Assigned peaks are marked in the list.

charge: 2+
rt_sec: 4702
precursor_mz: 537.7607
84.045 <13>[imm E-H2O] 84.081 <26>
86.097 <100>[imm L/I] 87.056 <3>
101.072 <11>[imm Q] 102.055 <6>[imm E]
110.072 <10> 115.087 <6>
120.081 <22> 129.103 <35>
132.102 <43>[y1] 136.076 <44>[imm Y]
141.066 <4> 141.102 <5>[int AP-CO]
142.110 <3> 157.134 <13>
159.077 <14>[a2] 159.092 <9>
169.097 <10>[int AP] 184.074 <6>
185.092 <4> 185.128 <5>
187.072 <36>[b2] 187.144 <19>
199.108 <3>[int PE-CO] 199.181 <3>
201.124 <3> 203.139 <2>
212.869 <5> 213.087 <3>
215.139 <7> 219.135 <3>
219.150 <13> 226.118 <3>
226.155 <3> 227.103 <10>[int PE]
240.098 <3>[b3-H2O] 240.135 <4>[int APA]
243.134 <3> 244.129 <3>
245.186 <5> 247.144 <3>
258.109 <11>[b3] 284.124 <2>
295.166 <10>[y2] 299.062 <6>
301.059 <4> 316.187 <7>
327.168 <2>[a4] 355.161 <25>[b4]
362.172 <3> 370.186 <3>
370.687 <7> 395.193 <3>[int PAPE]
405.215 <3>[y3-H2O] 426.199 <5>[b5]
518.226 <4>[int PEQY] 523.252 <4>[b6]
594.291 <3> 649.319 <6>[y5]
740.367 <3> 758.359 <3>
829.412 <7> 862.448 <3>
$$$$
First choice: GEAPAPEQYL, probability 99%
Mods: none
Molecular formula: C48H71N11O17
Calculated monoisotopic mass: 1073.5029 Da
Cleavages seen: 7 of 9
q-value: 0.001
Protein: Mevalonate kinase (MVK, Q03426)
Observed mass: 1073.507 Da

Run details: The sample was obtained from Homo sapiens. The sample: strain: HAP1; material: cultured cells; extract: HLA class I immunopeptides (W6/32 immunoprecipitation). The peptides under study were measured in the absence of a protease digestion step. Instrument = Q Exactive HF; fragmentation = HCD.